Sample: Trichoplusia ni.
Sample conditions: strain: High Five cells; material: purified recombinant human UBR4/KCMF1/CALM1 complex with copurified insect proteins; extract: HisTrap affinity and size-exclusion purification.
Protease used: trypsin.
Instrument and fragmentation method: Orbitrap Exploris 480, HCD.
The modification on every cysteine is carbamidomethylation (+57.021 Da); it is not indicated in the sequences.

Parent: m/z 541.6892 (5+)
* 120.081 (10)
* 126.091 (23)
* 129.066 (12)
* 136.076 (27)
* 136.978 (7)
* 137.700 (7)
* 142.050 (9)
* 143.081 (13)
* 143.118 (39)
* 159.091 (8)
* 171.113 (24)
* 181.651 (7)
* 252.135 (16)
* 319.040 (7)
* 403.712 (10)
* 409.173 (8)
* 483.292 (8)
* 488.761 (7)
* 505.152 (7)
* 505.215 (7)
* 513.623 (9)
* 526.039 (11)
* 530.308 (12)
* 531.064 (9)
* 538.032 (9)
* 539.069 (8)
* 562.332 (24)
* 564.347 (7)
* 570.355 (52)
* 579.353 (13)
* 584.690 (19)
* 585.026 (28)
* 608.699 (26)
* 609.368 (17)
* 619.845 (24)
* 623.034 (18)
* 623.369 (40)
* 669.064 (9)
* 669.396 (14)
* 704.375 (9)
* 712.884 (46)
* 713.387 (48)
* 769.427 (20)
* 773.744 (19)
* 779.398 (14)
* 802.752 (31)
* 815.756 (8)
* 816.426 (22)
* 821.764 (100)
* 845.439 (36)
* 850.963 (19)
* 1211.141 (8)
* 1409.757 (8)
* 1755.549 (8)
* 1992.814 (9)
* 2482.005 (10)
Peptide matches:
- VAAGSADRYLYIWDTTSRRVLYK - fairly confident
Error: -1.4 ppm
Bond coverage: 9 of 22
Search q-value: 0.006
Residues whose order the peaks leave open: V1-A2, A6-L10, T15-K23
Assigned peaks:
y20+++: 821.76
y11++ isotope: 713.39
y11++: 712.88
a2: 143.12
y21+++: 845.44
y19+++: 802.75
Y immonium: 136.08
b2: 171.11
y9++: 562.33
y10++: 619.85
y12++: 769.43
y18+++: 773.74
y13++: 850.96
int. AA: 143.08
int. AG: 129.07
y11-NH3++: 704.38
W immonium: 159.09